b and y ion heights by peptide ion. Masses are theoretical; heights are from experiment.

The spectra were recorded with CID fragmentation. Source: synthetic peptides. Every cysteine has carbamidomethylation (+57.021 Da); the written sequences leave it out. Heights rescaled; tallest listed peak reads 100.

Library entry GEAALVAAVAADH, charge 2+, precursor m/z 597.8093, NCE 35
(187.071 3) [b2+]; (258.108 10) [b3+]; (271.104 9) [y2+]; (329.146 10) [b4+]; (342.141 54) [y3+];
(413.178 66) [y4+]; (442.230 38) [b5+]; (504.777 4) [y11++]; (512.246 54) [y5+]; (541.298 68) [b6+];
(569.299 2) [y12++]; (583.283 57) [y6+]; (612.335 34) [b7+]; (654.321 100) [y7+]; (683.372 52) [b8+];
(753.389 88) [y8+]; (782.441 64) [b9+]; (853.478 76) [b10+]; (866.473 31) [y9+]; (924.515 14) [b11+];
(937.510 8) [y10+]; (1008.547 7) [y11+]; (1039.542 3) [b12+]

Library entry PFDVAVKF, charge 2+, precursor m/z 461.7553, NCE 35
(166.086 34) [y1+]; (245.128 34) [b2+]; (294.181 53) [y2+]; (360.155 70) [b3+]; (379.216 41) [b7++];
(393.250 14) [y3+]; (413.229 2) [y7++]; (530.261 50) [b5+]; (563.355 26) [y5+]; (629.329 91) [b6+];
(678.382 100) [y6+]; (757.424 49) [b7+]; (825.451 32) [y7+]

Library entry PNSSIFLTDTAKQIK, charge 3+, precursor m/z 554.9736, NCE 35
(194.631 1) [y3++]; (212.103 8) [b2+]; (260.197 3) [y2+]; (294.197 2) [y5++]; (299.135 5) [b3+];
(344.721 11) [y6++]; (386.167 2) [b4+]; (388.255 4) [y3+]; (402.235 6) [y7++]; (452.759 15) [y8++];
(499.251 6) [b5+]; (509.301 15) [y9++]; (516.350 9) [y4+]; (582.835 20) [y10++]; (587.388 7) [y5+];
(638.333 11) [b12++]; (639.377 25) [y11++]; (646.320 9) [b6+]; (682.893 18) [y12++]; (688.435 9) [y6+];
(702.362 5) [b13++]; (726.409 100) [y13++]; (758.904 11) [b14++]; (759.404 14) [b7+]; (783.430 74) [y14++];
(803.462 15) [y7+]; (904.510 12) [y8+]; (975.478 2) [b9+]; (1017.594 4) [y9+]; (1164.662 3) [y10+]

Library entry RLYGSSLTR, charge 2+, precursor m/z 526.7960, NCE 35
(175.119 62) [y1+]; (276.167 12) [y2+]; (389.251 6) [y3+]; (433.256 12) [b3+]; (439.740 25) [b8++];
(476.283 19) [y4+]; (490.277 12) [b4+]; (563.315 6) [y5+]; (577.309 12) [b5+]; (620.336 31) [y6+];
(664.341 50) [b6+]; (777.425 88) [b7+]; (783.400 88) [y7+]; (878.473 88) [b8+]; (896.484 100) [y8+]

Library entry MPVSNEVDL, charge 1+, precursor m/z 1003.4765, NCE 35
(328.169 8) [b3+]; (415.201 6) [b4+]; (529.244 8) [b5+]; (589.283 2) [y5+]; (658.286 44) [b6+];
(676.315 11) [y6+]; (757.355 48) [b7+]; (775.383 2) [y7+]; (872.436 100) [y8+]

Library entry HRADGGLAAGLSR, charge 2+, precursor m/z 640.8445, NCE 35
(262.151 1) [y2+]; (294.167 10) [b2+]; (297.641 1) [b6++]; (354.183 3) [b7++]; (365.204 3) [b3+];
(372.722 1) [y8++]; (375.235 3) [y3+]; (389.701 3) [b8++]; (425.220 3) [b9++]; (432.257 4) [y4+];
(453.731 8) [b10++]; (480.231 72) [b4+]; (494.265 4) [y11++]; (503.294 4) [y5+]; (510.273 7) [b11++];
(537.253 4) [b5+]; (553.789 8) [b12++]; (572.315 7) [y12++]; (574.331 14) [y6+]; (594.274 11) [b6+];
(687.415 1) [y7+]; (707.358 6) [b7+]; (744.436 10) [y8+]; (778.395 4) [b8+]; (801.458 100) [y9+];
(849.433 7) [b9+]; (906.454 6) [b10+]; (916.485 11) [y10+]; (987.522 32) [y11+]; (1019.538 6) [b11+];
(1106.570 4) [b12+]

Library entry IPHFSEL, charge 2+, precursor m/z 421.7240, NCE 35
(132.102 20) [y1+]; (211.144 2) [b2+]; (261.145 3) [y2+]; (291.655 2) [b5++]; (348.177 14) [y3+];
(356.177 40) [b6++]; (365.182 7) [y6++]; (495.245 13) [y4+]; (582.303 12) [b5+]; (632.304 3) [y5+];
(711.346 100) [b6+]; (729.357 23) [y6+]

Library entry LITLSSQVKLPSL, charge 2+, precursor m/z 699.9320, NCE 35
(219.134 2) [y2+]; (316.187 43) [y3+]; (328.223 3) [b3+]; (429.271 10) [y4+]; (441.307 2) [b4+];
(528.339 4) [b5+]; (536.324 1) [y10++]; (542.342 3) [b10++]; (557.366 22) [y5+]; (586.848 10) [y11++];
(590.869 8) [b11++]; (615.371 3) [b6+]; (634.385 16) [b12++]; (643.390 17) [y12++]; (656.434 16) [y6+];
(743.430 5) [b7+]; (784.493 5) [y7+]; (842.498 15) [b8+]; (871.525 8) [y8+]; (958.557 10) [y9+];
(970.593 12) [b9+]; (1071.641 2) [y10+]; (1083.677 100) [b10+]; (1172.688 4) [y11+]; (1267.762 1) [b12+]

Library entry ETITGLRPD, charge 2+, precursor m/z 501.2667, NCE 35
(231.098 55) [y2+]; (329.680 7) [y6++]; (344.182 4) [b3+]; (386.222 12) [y7++]; (387.199 100) [y3+];
(434.748 3) [b8++]; (436.745 2) [y8++]; (445.229 10) [b4+]; (557.304 72) [y5+]; (615.335 7) [b6+];
(658.352 53) [y6+]; (771.436 47) [y7+]

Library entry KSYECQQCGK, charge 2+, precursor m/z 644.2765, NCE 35
(364.165 27) [y3+]; (462.698 13) [b7++]; (492.223 20) [y4+]; (508.240 20) [b4+]; (536.713 20) [y8++];
(542.713 13) [b8++]; (571.224 40) [b9++]; (580.229 53) [y9++]; (620.282 13) [y5+]; (780.313 67) [y6+];
(796.329 20) [b6+]; (909.355 27) [y7+]; (924.388 13) [b7+]; (1072.419 47) [y8+]; (1084.419 13) [b8+];
(1141.440 27) [b9+]; (1159.451 100) [y9+]